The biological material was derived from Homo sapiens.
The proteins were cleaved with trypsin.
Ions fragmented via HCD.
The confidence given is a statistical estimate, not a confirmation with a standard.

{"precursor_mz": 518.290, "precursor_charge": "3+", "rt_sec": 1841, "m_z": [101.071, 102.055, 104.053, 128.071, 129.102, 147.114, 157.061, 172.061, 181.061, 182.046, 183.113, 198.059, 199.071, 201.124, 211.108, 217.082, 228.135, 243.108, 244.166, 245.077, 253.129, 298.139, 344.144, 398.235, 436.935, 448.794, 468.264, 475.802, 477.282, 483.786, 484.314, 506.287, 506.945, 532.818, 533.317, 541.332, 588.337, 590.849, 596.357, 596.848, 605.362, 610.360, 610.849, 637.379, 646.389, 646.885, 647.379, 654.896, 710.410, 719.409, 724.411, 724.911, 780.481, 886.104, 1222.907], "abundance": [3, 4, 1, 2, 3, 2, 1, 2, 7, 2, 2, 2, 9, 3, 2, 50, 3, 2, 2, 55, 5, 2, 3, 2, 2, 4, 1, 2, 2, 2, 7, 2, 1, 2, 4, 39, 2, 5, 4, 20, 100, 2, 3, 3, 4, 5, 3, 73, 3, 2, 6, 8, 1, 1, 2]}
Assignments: y1 147.114; y2 244.166; y7++ 448.794; y8++ 484.314; y9++ 541.332; y10++ 605.362; y11++ 654.896; y11+++ 436.935; y12++ 719.409; b2 245.077; b3 344.144; y1-H2O 129.102; y6-NH3 780.481; y8-NH3++ 475.802; y9-NH3++ 532.818; y10-NH3++ 596.848; y11-NH3++ 646.389; y12-H2O++ 710.410; a2 217.082; VQ internal 228.135; QN internal 243.108; Q immonium 101.071; E immonium 102.055; y11-NH3++ iso1 646.885
Rank 1: DEVQNAVQRLRPK
Chance of being right: 0.99
Mods: none; From protein: Collagen alpha-3(VI) chain (COL6A3, P12111); Protein positions: 1293-1305; Species: Homo sapiens; Precursor neutral mass: 1551.848 Da